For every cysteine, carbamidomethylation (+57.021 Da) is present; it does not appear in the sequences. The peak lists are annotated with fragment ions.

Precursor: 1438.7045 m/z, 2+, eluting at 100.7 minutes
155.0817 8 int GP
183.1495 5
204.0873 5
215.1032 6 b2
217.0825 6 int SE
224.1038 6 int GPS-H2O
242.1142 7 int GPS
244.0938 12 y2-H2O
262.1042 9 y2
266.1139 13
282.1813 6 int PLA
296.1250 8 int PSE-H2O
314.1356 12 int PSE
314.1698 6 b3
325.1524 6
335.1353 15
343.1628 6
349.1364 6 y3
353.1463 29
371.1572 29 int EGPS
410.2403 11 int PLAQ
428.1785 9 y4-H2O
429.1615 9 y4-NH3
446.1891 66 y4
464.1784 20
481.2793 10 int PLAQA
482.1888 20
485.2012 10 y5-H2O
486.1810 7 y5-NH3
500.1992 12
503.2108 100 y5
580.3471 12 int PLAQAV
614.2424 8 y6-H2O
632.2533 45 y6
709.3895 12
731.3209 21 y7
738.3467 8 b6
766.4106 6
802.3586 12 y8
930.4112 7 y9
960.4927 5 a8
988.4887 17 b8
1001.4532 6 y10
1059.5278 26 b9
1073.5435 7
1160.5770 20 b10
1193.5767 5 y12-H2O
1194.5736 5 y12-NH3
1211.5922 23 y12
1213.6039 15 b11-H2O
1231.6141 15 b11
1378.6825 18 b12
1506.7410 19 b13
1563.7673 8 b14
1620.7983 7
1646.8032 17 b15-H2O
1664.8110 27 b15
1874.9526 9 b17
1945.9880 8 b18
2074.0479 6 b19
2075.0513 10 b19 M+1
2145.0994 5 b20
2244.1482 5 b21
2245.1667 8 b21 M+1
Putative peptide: DVVFNYLHATAFQGTPLAQAVEGPSEN via the M+1 peak
Conf.: 90%
Mods: none
Share of listed intensity explained: 82%
Bonds covered: 20 of 26
Source protein: Cytochrome b-c1 complex subunit 1, mitochondrial (UQCRC1, P31930)
Protein's organism: Homo sapiens
Measured neutral mass: 2875.394 Da (M+1 peak)

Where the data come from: The sample material stems from Homo sapiens. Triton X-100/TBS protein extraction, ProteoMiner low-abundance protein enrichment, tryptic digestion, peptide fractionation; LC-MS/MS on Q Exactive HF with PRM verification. Sample conditions: material: bladder tissue; method: LC-MS/MS, Q Exactive HF. Fragmentation method: HCD.